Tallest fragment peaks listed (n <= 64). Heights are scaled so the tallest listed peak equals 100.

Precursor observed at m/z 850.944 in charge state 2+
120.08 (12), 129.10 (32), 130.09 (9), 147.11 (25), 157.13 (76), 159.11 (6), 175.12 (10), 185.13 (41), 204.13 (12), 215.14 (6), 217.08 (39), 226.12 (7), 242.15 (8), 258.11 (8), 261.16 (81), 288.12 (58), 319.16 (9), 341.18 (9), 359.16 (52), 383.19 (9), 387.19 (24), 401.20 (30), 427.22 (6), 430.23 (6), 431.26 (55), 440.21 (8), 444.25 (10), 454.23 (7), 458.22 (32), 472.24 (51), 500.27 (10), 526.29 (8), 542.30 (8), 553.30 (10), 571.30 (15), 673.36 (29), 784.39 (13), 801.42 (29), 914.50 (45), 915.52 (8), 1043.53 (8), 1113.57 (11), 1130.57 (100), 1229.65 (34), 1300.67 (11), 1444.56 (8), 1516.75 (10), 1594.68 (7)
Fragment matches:
y1 147.11
y2 261.16
y4 431.26
y6 673.36
y7 801.42
y8 914.50
y10 1130.57
y11 1229.65
y12 1300.67
y14 1516.75
b2 185.13
b4 401.20
b5 472.24
b6 571.30
y1-H2O 129.10
y1-NH3 130.09
y5-NH3 542.30
y7-NH3 784.39
b4-H2O 383.19
b5-H2O 454.23
b6-H2O 553.30
a2 157.13
a5 444.25
int. IT 215.14
int. TD 217.08
int. LQ 242.15
int. TDA 288.12
int. TDAV 387.19
int. SELQ 458.22
Suggested sequence: AITDAVSELQNQGINK (99%)
Chemical formula: C71H121N21O27
Theoretical neutral mass: 1699.8741 Da
Intensity explained: 81%
Cleavages seen: 10 of 15
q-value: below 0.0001
Observed mass: 1699.873 Da
Order not fixed by the main ion series: A1-I2, T3-D4, S7-E8, N11-Q12, G13-I14

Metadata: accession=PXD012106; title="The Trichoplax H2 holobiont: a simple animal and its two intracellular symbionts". This one is from Trichoplax sp. H2. Experimental condition: material: whole animals. Proteins were proteolysed with trypsin. The spectra come from Q Exactive, and fragmentation was by HCD.